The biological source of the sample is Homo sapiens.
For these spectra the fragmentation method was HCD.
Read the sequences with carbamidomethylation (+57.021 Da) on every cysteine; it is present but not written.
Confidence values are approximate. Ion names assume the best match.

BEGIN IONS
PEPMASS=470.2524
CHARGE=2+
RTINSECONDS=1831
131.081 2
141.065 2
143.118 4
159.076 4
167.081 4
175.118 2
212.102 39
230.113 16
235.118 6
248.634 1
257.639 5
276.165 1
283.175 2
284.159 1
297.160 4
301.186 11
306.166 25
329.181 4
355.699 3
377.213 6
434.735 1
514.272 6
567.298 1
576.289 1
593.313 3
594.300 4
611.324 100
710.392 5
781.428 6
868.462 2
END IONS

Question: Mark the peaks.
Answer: y5 = 611.324, b3-H2O = 212.102, y5(2+) = 306.166, b3 = 230.113, a4 = 301.186, y7 = 781.428, internal-PH = 235.118, y4 = 514.272, y3 = 377.213, y4(2+) = 257.639, y6 = 710.392, y5-H2O(2+) = 297.160, y5-NH3 = 594.300, b2 = 159.076, b4 = 329.181, y5-H2O = 593.313, y6(2+) = 355.699, y1 = 175.118, b2-H2O = 141.065, a2 = 131.081, y8 = 868.462, y4-H2O(2+) = 248.634, y2 = 276.165, y8(2+) = 434.735

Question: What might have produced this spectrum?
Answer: ASAVPHTTR - 0.99

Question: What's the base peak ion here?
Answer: At m/z 611.324: y5, corresponding to the last 5 residues (PHTTR), charge 1+.

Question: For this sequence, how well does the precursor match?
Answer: A theoretical m/z of 470.2540 puts the error at -3.3 ppm.